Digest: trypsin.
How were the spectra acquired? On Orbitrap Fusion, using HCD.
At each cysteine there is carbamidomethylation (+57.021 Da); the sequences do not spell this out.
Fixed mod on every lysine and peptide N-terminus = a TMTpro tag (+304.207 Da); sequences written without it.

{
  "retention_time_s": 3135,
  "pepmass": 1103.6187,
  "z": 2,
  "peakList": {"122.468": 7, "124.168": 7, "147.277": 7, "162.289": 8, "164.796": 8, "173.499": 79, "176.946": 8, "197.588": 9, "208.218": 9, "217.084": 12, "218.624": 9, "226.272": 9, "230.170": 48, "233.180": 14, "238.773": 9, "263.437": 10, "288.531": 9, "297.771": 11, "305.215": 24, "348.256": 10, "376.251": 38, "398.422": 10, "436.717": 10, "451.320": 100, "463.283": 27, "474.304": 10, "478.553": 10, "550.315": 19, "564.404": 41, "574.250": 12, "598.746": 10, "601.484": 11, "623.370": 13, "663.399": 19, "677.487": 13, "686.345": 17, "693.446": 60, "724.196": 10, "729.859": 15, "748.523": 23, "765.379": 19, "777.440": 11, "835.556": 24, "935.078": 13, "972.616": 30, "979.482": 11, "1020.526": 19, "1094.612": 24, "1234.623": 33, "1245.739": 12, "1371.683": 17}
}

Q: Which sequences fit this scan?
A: ASSLNENVDHSALLK
Probability correct: 99%
Not ruled out: -

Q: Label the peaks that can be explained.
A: 451.320 y1, 564.404 y2, 677.487 y3, 748.523 y4, 835.556 y5, 972.616 y6, 376.251 b1, 463.283 b2, 550.315 b3, 663.399 b4, 777.440 b5, 1020.526 b7, 1234.623 b9, 1371.683 b10, 686.345 b10(2+), 729.859 b11(2+), 765.379 b12(2+), 348.256 a1, 1094.612 prec-H2O(2+), 305.215 cleaved tag

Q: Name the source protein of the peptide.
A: Neurabin-2 (Ppp1r9b, O35274), residues 98 to 112; number of other genes with the same peptide: 1.

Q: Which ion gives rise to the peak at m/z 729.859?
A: The peak at m/z 729.859 comes from b11(2+), that is, the first 11 residues (ASSLNENVDHS), charge 2+.